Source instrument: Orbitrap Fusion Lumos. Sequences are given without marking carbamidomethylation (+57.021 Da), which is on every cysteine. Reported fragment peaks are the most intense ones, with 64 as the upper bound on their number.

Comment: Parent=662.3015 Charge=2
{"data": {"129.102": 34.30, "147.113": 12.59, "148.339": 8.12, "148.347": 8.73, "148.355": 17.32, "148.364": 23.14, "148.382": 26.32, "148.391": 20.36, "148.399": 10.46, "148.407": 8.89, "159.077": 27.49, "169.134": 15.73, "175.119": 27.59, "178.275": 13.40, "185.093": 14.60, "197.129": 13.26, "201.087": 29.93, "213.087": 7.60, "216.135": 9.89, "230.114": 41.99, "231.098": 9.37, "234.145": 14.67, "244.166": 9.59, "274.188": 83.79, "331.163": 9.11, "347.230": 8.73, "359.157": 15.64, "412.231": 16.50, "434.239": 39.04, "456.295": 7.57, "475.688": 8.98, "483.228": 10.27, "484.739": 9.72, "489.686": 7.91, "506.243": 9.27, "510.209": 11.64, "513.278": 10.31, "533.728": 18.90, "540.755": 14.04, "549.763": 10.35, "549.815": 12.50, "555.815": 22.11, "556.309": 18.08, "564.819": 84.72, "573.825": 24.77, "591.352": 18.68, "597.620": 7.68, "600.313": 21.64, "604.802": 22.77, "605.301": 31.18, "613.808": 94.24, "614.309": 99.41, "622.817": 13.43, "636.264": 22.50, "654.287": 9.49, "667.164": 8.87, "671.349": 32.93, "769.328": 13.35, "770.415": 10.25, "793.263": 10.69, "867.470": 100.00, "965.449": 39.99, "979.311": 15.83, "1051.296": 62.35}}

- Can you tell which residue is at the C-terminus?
  Arginine, i.e. R.

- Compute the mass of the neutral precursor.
  1322.588 Da, from (m/z − 1.00728) × 2.

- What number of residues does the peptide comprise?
  Its length is 13 residues.

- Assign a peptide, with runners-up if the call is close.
  SAAEPVASTPAS(+79.97)R
Posterior probability: 95%
Also possible: none close

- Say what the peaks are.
  175.119 y1
510.209 y4
769.328 y7
965.449 y9
483.228 y9^2
159.077 b2
230.114 b3
359.157 b4
412.231 y4-98
513.278 y5-98
600.313 y6-98
671.349 y7-98
770.415 y8-98
867.470 y9-98
434.239 y9-98^2
331.163 a4

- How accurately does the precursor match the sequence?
  With a calculated m/z of 662.3007, the error comes to +1.3 ppm.